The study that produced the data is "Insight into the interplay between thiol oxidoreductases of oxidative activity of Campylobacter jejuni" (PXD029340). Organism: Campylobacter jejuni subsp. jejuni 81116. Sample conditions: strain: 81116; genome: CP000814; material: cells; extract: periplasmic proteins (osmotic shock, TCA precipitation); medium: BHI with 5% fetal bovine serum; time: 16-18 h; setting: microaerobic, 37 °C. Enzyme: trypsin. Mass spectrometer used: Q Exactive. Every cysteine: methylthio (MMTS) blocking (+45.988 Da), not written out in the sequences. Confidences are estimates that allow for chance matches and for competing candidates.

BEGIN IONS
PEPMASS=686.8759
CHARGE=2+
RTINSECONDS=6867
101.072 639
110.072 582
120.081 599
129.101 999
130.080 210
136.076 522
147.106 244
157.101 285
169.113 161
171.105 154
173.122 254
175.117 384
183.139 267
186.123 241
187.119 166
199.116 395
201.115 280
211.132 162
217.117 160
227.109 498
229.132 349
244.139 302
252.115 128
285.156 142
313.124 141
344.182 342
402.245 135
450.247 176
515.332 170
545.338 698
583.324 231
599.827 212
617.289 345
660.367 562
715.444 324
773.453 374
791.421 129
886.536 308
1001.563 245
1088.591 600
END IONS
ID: GVQSDLIDGLSLR
Certainty: near certain
Could also be: none close
Calculated mass: 1371.7358 Da; Share of listed intensity explained: 39%; Bond coverage: 7 of 12; Order taken from the database: G1-Q3, G9-L12
Ions assigned: 101.072 imm. Q, 129.101 a2, 175.117 y1, 285.156 b3, 545.338 y5, 599.827 y11-H2O++, 660.367 y6, 773.453 y7, 886.536 y8, 1001.563 y9, 1088.591 y10